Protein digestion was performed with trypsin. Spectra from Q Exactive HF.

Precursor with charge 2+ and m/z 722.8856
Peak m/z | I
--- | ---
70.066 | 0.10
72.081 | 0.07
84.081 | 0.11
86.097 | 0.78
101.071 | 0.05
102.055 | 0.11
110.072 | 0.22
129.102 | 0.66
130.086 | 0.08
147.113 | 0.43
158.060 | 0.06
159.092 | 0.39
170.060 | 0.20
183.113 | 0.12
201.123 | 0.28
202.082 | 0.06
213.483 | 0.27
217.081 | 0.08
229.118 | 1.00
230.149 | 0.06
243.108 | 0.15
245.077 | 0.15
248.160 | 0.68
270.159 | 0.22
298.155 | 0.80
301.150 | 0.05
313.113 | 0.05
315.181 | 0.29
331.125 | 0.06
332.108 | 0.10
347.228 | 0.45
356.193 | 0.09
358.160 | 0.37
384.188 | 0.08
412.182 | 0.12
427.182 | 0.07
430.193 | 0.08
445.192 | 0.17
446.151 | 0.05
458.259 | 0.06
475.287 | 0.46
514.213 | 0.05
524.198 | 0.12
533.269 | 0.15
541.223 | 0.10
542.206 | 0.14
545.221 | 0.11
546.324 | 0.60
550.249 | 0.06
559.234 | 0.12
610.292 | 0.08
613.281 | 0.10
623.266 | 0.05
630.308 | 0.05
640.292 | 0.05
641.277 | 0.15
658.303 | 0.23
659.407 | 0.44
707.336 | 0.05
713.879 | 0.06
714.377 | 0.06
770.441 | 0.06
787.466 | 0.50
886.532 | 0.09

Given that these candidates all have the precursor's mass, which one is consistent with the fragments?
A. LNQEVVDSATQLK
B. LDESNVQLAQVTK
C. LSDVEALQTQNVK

The peptide is LDESNVQLAQVTK (B). The number of matched b and y ions is 2 for A, 13 for B and 2 for C.

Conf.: confident
Annotation: 147.113 (y1) | 248.160 (y2) | 347.228 (y3) | 475.287 (y4) | 546.324 (y5) | 659.407 (y6) | 787.466 (y7) | 886.532 (y8) | 229.118 (b2) | 358.160 (b3) | 445.192 (b4) | 559.234 (b5) | 658.303 (b6) | 129.102 (y1-H2O) | 130.086 (y1-NH3) | 230.149 (y2-H2O) | 458.259 (y4-NH3) | 770.441 (y7-NH3) | 427.182 (b4-H2O) | 541.223 (b5-H2O) | 542.206 (b5-NH3) | 640.292 (b6-H2O) | 641.277 (b6-NH3) | 201.123 (a2) | 630.308 (a6) | 713.879 (parent-H2O++) | 714.377 (parent-NH3++) | 202.082 (internal SN) | 217.081 (internal ES) | 245.077 (internal DE) | 301.150 (internal SNV) | 313.113 (internal ESN-H2O) | 331.125 (internal ESN) | 332.108 (internal DES) | 430.193 (internal ESNV) | 446.151 (internal DESN) | 72.081 (immonium V) | 84.081 (immonium K-NH3) | 86.097 (immonium L/I) | 101.071 (immonium Q) | 102.055 (immonium E)